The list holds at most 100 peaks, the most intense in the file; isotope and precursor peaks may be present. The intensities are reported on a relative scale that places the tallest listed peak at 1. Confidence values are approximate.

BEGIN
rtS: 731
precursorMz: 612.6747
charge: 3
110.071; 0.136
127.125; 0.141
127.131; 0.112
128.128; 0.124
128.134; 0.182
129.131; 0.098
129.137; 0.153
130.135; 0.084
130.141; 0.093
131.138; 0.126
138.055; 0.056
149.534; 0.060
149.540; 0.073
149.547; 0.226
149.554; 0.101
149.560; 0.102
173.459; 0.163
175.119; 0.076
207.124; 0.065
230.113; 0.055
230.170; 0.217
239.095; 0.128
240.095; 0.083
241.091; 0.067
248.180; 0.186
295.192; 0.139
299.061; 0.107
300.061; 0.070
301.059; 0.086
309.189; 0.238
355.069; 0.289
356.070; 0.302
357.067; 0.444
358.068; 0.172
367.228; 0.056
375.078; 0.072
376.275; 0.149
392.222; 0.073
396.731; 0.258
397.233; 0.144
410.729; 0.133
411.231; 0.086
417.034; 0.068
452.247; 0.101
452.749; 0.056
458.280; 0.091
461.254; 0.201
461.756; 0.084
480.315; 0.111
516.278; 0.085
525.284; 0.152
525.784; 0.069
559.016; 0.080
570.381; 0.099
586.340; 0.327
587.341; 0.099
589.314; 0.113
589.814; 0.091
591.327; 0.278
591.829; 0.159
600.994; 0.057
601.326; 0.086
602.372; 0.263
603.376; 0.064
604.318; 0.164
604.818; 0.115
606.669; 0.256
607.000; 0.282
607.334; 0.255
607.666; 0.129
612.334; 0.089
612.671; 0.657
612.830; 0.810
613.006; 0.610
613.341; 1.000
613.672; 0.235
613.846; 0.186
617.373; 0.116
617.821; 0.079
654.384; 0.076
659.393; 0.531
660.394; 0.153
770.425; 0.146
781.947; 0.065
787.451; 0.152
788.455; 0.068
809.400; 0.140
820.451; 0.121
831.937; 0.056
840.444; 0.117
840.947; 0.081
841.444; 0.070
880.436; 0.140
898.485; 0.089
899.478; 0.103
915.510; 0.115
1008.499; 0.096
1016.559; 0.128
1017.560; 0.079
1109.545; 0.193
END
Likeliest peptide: (tmt)-VEQPHTQQGPEK(tmt) 99%
PTMs: a TMT 6/10/11-plex tag on the N-terminus and a TMT 6/10/11-plex tag on K12
Formula: C74[13C]8H132N20[15N]2O25
Monoisotopic mass: 1834.9943 Da
Mass error: +4.3 ppm
Explained intensity: 54%
Peptide ends: one end was not made by the enzyme
Matched peaks: 110.071 [imm H] | 127.125 [reporter ion] | 127.131 [reporter ion] | 128.128 [reporter ion] | 128.134 [reporter ion] | 129.131 [reporter ion] | 129.137 [reporter ion] | 130.135 [reporter ion] | 130.141 [reporter ion] | 131.138 [reporter ion] | 230.170 [tag ion] | 376.275 [y1] | 410.729 [b5^2] | 411.231 [b5^2 isotope] | 452.247 [b6-H2O^2] | 452.749 [b6-H2O^2 isotope] | 458.280 [b2] | 461.254 [b6^2] | 461.756 [b6^2 isotope] | 516.278 [b7-H2O^2] | 525.284 [b7^2] | 525.784 [b7^2 isotope] | 586.340 [b3] | 587.341 [b3 isotope] | 589.314 [b8^2] | 589.814 [b8^2 isotope] | 602.372 [y3] | 603.376 [y3 isotope] | 606.669 [parent-H2O^3] | 607.000 [parent-H2O^3 isotope] | 607.334 [parent-H2O^3 2nd isotope] | 607.666 [parent-H2O^3 3rd isotope] | 612.671 [parent^3] | 613.006 [parent^3 isotope] | 613.341 [parent^3 2nd isotope] | 613.672 [parent^3 3rd isotope] | 617.821 [b9^2] | 659.393 [y4] | 660.394 [y4 isotope] | 770.425 [y5-NH3] | 787.451 [y5] | 788.455 [y5 isotope] | 820.451 [b5] | 898.485 [y6-NH3] | 915.510 [y6] | 1016.559 [y7] | 1017.560 [y7 isotope]

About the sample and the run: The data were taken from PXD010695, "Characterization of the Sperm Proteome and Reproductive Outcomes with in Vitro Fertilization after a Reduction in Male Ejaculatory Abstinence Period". The sample originates from Homo sapiens. The study asks why semen from a short ejaculatory abstinence gives better sperm quality and IVF outcomes. Normal men gave a semen sample after 3–7 days of abstinence and a second one after 1–3 hours, and sperm proteomes and protein lysine modifications were compared between the two abstinence periods. The sample was digested using trypsin. Fragment spectra were generated by HCD and measured on Orbitrap Fusion.